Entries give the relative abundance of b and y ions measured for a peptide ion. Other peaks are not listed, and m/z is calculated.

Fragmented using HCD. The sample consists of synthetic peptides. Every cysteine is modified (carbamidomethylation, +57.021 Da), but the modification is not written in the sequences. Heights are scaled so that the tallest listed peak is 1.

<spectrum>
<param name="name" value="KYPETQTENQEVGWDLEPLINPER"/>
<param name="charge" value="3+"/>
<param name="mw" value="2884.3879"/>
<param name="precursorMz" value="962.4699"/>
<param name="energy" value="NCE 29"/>
<peak_mz>175.12 292.17 401.21 419.74 515.26 518.26 546.25 610.28 619.31 628.34 674.80 724.34 741.43 747.37 838.48 845.89 848.41 903.40 967.52 977.46 1024.47 1080.60 1091.50 1195.63 1219.56 1348.60 1381.71 1438.73 1447.67 1537.80</peak_mz>
<RelativeIntensity>0.04 0.08 0.14 0.14 0.23 0.02 0.03 0.05 0.02 0.10 0.06 0.02 0.04 0.04 1.00 0.01 0.03 0.04 0.24 0.06 0.02 0.15 0.04 0.23 0.03 0.09 0.06 0.19 0.10 0.04</RelativeIntensity>
<label>"y1" "b2" "y3" "y7++" "y4" "b4" "b9++" "b10++" "b5" "y5" "b11++" "b12++" "y6" "b6" "y7" "b14++" "b7" "b15++" "y8" "b8" "b17++" "y9" "b9" "y10" "b10" "b11" "y11" "y12" "b12" "y13"</label>
</spectrum>

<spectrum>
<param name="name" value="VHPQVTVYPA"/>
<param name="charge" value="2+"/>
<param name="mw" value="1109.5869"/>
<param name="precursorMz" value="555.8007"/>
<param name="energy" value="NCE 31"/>
<peak_mz>187.11 237.13 350.17 462.25 561.31 662.36 761.43 924.49</peak_mz>
<RelativeIntensity>1.00 0.05 0.09 0.03 0.06 0.05 0.16 0.17</RelativeIntensity>
<label>"y2" "b2" "y3" "b4" "b5" "b6" "b7" "b8"</label>
</spectrum>

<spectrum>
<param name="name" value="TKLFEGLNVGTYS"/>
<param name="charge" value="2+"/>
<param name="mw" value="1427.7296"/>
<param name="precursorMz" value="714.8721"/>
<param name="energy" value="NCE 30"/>
<peak_mz>106.05 230.15 269.11 343.23 370.16 427.18 452.25 490.30 501.78 526.25 530.30 580.82 619.34 640.29 662.35 676.37 789.45 903.49 1002.56 1059.58 1160.63</peak_mz>
<RelativeIntensity>0.05 0.29 1.00 0.17 0.05 0.07 0.05 0.15 0.06 0.07 0.04 0.04 0.17 0.05 0.02 0.06 0.22 0.27 0.27 0.16 0.39</RelativeIntensity>
<label>"y1" "b2" "y2" "b3" "y3" "y4" "b8++" "b4" "b9++" "y5" "b10++" "b11++" "b5" "y6" "b12++" "b6" "b7" "b8" "b9" "b10" "b11"</label>
</spectrum>

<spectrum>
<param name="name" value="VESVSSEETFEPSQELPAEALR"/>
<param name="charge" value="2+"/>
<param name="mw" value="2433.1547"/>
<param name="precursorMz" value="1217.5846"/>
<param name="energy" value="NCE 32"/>
<peak_mz>175.12 229.12 288.20 316.15 359.24 415.22 488.28 502.25 559.32 656.37 718.33 769.46 847.37 898.50 948.42 1026.56 1113.59 1210.64 1339.69 1486.75 1587.80 1716.84 1845.89 1932.92</peak_mz>
<RelativeIntensity>0.04 0.06 0.02 0.08 0.07 0.01 0.02 0.01 0.02 0.39 0.01 0.11 0.01 0.06 0.02 0.03 0.04 1.00 0.25 0.16 0.15 0.07 0.03 0.03</RelativeIntensity>
<label>"y1" "b2" "y2" "b3" "y3" "b4" "y4" "b5" "y5" "y6" "b7" "y7" "b8" "y8" "b9" "y9" "y10" "y11" "y12" "y13" "y14" "y15" "y16" "y17"</label>
</spectrum>

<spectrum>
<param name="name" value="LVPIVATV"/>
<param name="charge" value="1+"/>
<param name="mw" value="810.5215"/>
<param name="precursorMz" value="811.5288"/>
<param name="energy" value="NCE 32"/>
<peak_mz>213.16 219.13 290.17 310.21 389.24 423.30 522.36 593.40 599.38 694.45</peak_mz>
<RelativeIntensity>0.11 0.10 0.02 1.00 0.05 0.22 0.09 0.07 0.43 0.02</RelativeIntensity>
<label>"b2" "y2" "y3" "b3" "y4" "b4" "b5" "b6" "y6" "b7"</label>
</spectrum>

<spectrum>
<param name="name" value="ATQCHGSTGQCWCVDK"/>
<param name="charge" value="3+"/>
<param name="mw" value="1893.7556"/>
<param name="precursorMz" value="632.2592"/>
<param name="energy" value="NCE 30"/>
<peak_mz>147.11 173.09 262.14 361.21 434.18 514.71 521.24 594.73 598.24 707.32 717.80 742.29 797.81 843.34 861.84 867.35 900.36 912.37 995.41 1028.42 1052.43 1153.48 1297.53</peak_mz>
<RelativeIntensity>0.30 0.40 0.40 0.24 0.24 0.15 0.53 0.06 0.14 0.72 0.14 0.15 0.21 0.07 0.13 1.00 0.23 0.14 0.05 0.23 0.18 0.05 0.04</RelativeIntensity>
<label>"y1" "b2" "y2" "y3" "y6++" "b10++" "y4" "b11++" "b5" "y5" "y12++" "b7" "y13++" "b8" "y14++" "y6" "b9" "y15++" "y7" "b10" "y8" "y9" "y11"</label>
</spectrum>

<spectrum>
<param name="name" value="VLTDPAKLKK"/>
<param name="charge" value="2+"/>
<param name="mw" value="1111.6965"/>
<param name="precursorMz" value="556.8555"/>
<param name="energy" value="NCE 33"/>
<peak_mz>147.11 213.16 275.21 314.21 342.74 388.29 400.26 429.23 450.78 507.32 516.39 587.42 684.48 725.42 799.50 838.50 900.55 966.60 1013.64</peak_mz>
<RelativeIntensity>0.23 0.43 0.06 0.04 0.18 0.09 0.05 0.05 0.14 0.15 0.06 0.04 1.00 0.02 0.20 0.05 0.66 0.02 0.09</RelativeIntensity>
<label>"y1" "b2" "y2" "b3" "y6++" "y3" "y7++" "b4" "y8++" "y9++" "y4" "y5" "y6" "b7" "y7" "b8" "y8" "b9" "y9"</label>
</spectrum>

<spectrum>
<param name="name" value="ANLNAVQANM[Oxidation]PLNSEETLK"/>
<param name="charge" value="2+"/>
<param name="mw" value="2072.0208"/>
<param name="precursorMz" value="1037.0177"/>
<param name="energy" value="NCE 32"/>
<peak_mz>147.11 186.09 260.20 299.17 361.24 413.21 484.25 490.29 583.32 619.33 706.36 711.38 745.86 782.42 795.40 820.40 896.46 933.49 944.48 1030.54 1043.49 1177.58 1291.62 1362.66 1490.72 1589.78 1660.82</peak_mz>
<RelativeIntensity>0.08 0.44 0.07 0.31 0.12 0.22 0.51 0.13 0.19 0.09 0.23 0.07 0.02 0.06 0.02 0.26 0.02 0.04 0.01 1.00 0.07 0.13 0.23 0.30 0.25 0.11 0.05</RelativeIntensity>
<label>"y1" "b2" "y2" "b3" "y3" "b4" "b5" "y4" "b6" "y5" "y6" "b7" "y13++" "b8" "y14++" "y7" "b9" "y8" "y17++" "y9" "b10" "y10" "y11" "y12" "y13" "y14" "y15"</label>
</spectrum>

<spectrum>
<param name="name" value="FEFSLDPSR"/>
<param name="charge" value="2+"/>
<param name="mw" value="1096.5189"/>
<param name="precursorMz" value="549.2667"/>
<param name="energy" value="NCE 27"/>
<peak_mz>175.12 277.12 359.20 411.21 424.19 474.23 511.22 587.31 674.35 739.33 821.42 950.46</peak_mz>
<RelativeIntensity>0.02 0.65 0.44 0.08 0.06 0.17 0.03 0.18 0.40 0.02 1.00 0.10</RelativeIntensity>
<label>"y1" "b2" "y3" "y7++" "b3" "y4" "b4" "y5" "y6" "b6" "y7" "y8"</label>
</spectrum>

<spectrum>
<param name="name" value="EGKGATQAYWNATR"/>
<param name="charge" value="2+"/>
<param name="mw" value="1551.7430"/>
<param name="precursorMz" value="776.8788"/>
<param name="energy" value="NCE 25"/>
<peak_mz>175.12 276.17 315.17 347.20 372.19 443.22 461.25 544.27 647.33 672.33 683.85 712.36 743.37 810.39 881.43 906.43 1009.48 1092.51 1110.53 1181.57 1238.59</peak_mz>
<RelativeIntensity>0.14 0.10 0.14 0.14 0.14 0.33 0.29 0.14 0.38 0.14 0.71 0.57 0.19 0.48 0.57 0.10 0.48 0.05 0.71 0.24 1.00</RelativeIntensity>
<label>"y1" "y2" "b3" "y3" "b4" "b5" "y4" "b6" "y5" "b7" "y12++" "y13++" "b8" "y6" "y7" "b9" "y8" "b10" "y9" "y10" "y11"</label>
</spectrum>

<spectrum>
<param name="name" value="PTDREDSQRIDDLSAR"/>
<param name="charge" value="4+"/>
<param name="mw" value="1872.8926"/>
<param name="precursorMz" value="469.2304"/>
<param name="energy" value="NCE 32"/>
<peak_mz>175.12 199.11 246.16 333.19 357.66 438.54 446.27 470.24 476.88 520.93 537.29 559.27 561.30 580.80 592.95 638.32 676.33 702.84 714.82</peak_mz>
<RelativeIntensity>0.04 0.01 0.02 0.07 0.02 0.03 0.08 0.02 0.04 0.08 0.01 0.17 0.05 0.11 1.00 0.01 0.02 0.01 0.04</RelativeIntensity>
<label>"y1" "b2" "y2" "y3" "b6++" "b11+++" "y4" "b4" "b12+++" "y13+++" "y9++" "y14+++" "y5" "y10++" "y15+++" "y11++" "y6" "y12++" "b12++"</label>
</spectrum>

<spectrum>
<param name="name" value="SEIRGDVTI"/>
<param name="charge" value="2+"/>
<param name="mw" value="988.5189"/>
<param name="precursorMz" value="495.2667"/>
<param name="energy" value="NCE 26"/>
<peak_mz>132.10 217.08 233.15 329.66 330.17 379.20 429.72 658.32 660.37 757.38 773.45 858.43</peak_mz>
<RelativeIntensity>0.53 0.09 0.45 0.02 0.01 0.04 0.25 0.31 0.04 0.96 0.12 1.00</RelativeIntensity>
<label>"y1" "b2" "y2" "b6++" "b3" "b7++" "b8++" "b6" "y6" "b7" "y7" "b8"</label>
</spectrum>